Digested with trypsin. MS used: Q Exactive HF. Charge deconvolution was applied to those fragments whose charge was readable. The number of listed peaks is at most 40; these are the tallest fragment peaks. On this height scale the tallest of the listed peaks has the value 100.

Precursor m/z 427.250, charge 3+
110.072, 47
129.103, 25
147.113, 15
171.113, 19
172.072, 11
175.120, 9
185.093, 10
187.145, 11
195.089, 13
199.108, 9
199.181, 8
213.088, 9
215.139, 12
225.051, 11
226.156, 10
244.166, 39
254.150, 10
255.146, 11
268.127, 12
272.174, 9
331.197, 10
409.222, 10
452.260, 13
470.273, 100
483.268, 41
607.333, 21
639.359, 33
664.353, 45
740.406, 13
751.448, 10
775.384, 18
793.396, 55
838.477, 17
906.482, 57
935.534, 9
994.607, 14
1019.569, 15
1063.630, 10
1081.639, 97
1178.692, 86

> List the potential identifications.
TPSTRPPVLSPK
Confidence in the match: 99%
Runners-up: none

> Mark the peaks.
y1-H2O at 129.103; y1 at 147.113; a2 at 171.113; b2 at 199.108; y2-H2O at 226.156; y2 at 244.166; b3-H2O at 268.127; y3 at 331.197; internal TRPP at 452.260; y9 at 994.607; y10-H2O at 1063.630; y10 at 1081.639; y11 at 1178.692

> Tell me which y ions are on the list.
y1, y2, y3, y9, y10 and y11.